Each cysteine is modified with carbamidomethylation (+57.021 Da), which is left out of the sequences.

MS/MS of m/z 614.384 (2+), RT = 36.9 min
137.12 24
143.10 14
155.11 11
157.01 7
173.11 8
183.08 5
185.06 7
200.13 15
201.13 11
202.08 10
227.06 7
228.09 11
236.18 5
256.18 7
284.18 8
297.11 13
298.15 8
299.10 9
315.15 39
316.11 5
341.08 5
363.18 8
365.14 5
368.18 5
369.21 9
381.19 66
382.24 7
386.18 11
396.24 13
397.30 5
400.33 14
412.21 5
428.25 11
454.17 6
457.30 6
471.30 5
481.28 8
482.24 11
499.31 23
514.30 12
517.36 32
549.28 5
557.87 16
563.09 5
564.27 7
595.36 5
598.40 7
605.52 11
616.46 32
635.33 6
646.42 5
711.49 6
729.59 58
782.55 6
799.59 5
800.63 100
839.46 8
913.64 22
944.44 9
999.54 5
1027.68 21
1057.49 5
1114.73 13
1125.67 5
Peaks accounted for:
155.11: y1
284.18: y2
381.19: y3
517.36: y4
616.46: y5
729.59: y6
800.63: y7
913.64: y8
457.30: y8^2
1027.68: y9
514.30: y9^2
1114.73: y10
557.87: y10^2
201.13: b2
315.15: b3
428.25: b4
499.31: b5
137.12: y1-H2O
363.18: y3-H2O
598.40: y5-H2O
782.55: y7-H2O
183.08: b2-H2O
297.11: b3-H2O
481.28: b5-H2O
482.24: b5-NH3
595.36: b6-NH3
173.11: a2
400.33: a4
471.30: a5
605.52: parent-H2O^2
382.24: y3 isotope
Peptide call: LSNLALVK(+8)PEK(+8) 99%
Molecular formula: C43[13C]12H98N10[15N]4O16
Intensity explained: 72%
Cleavages seen: 10 of 10
Protein match: Programmed cell death protein 5 (PDCD5, O14737)
Measured neutral mass: 1226.753 Da

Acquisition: The sample was taken from Homo sapiens. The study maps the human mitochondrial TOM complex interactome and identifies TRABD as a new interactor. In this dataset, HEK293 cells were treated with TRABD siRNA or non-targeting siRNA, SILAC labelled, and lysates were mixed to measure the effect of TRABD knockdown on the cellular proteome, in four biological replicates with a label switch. Recorded for this sample: strain: HEK293 Flp-In T-REx; material: whole cell lysate; medium: SILAC DMEM high glucose with 10% dialyzed FBS; time: 72 h after siRNA transfection; silac mix: TRABD siRNA versus non-targeting siRNA. Proteins were digested with trypsin. Acquired on Orbitrap Ascend with HCD. Low-resolution MS/MS; allow 0.5 m/z on fragment masses.